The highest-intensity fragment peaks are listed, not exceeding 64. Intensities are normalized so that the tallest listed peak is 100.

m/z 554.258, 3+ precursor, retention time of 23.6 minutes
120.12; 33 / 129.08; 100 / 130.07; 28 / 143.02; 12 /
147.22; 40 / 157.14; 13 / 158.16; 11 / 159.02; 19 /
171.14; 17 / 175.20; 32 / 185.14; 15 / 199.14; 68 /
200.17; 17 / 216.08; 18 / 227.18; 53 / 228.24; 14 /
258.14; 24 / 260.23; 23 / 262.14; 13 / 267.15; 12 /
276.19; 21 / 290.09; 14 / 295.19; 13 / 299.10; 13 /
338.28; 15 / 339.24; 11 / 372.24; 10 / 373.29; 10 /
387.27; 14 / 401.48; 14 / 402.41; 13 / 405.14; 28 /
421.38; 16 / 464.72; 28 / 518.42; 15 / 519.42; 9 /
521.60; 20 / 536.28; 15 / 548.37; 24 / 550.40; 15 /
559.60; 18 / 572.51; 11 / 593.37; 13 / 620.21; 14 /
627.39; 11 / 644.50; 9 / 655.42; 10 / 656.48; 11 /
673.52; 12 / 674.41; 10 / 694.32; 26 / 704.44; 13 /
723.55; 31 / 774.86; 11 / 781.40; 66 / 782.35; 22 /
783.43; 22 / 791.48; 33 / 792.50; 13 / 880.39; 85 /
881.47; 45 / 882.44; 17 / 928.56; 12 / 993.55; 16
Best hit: SKC(+57.02)EDIHSWIEEK (near certain)
Mods: carbamidomethylation on C3 | Calculated mass: 1659.7563 Da | Explained intensity: 39% | Measured neutral mass: 1659.752 Da
Assignments:
120.12; 33 <?> / 129.08; 100 <y1-18> / 130.07; 28 <?> / 143.02; 12 <?> /
147.22; 40 <y1> / 157.14; 13 <?> / 158.16; 11 <?> / 159.02; 19 <imm. W> /
171.14; 17 <?> / 175.20; 32 <?> / 185.14; 15 <?> / 199.14; 68 <b2-17> /
200.17; 17 <?> / 216.08; 18 <b2> / 227.18; 53 <?> / 228.24; 14 <?> /
258.14; 24 <y2-18> / 260.23; 23 <?> / 262.14; 13 <?> / 267.15; 12 <?> /
276.19; 21 <y2> / 290.09; 14 <?> / 295.19; 13 <?> / 299.10; 13 <?> /
338.28; 15 <?> / 339.24; 11 <?> / 372.24; 10 <?> / 373.29; 10 <?> /
387.27; 14 <y3-18 or y6-18^2+> / 401.48; 14 <?> / 402.41; 13 <?> / 405.14; 28 <y3> /
421.38; 16 <?> / 464.72; 28 <y7^2+> / 518.42; 15 <y4> / 519.42; 9 <?> /
521.60; 20 <y8^2+> / 536.28; 15 <?> / 548.37; 24 <parent-18^3+> / 550.40; 15 <?> /
559.60; 18 <?> / 572.51; 11 <b9^2+> / 593.37; 13 <?> / 620.21; 14 <b5> /
627.39; 11 <?> / 644.50; 9 <?> / 655.42; 10 <?> / 656.48; 11 <?> /
673.52; 12 <?> / 674.41; 10 <?> / 694.32; 26 <?> / 704.44; 13 <y5> /
723.55; 31 <y11^2+> / 774.86; 11 <?> / 781.40; 66 <?> / 782.35; 22 <?> /
783.43; 22 <?> / 791.48; 33 <y6> / 792.50; 13 <y6 M+1> / 880.39; 85 <?> /
881.47; 45 <?> / 882.44; 17 <?> / 928.56; 12 <y7> / 993.55; 16 <?>

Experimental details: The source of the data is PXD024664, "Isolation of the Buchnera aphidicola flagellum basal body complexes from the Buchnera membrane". The sample comes from Buchnera aphidicola str. APS (Acyrthosiphon pisum). Conditions of this sample: strain: APS (symbiont of Acyrthosiphon pisum); material: Buchnera cells isolated from pea aphids; host: Acyrthosiphon pisum line LSR1, 4th instar. Digestion protease: trypsin. MS used: Orbitrap Fusion. MS2 resolution: low (0.5 m/z tolerance).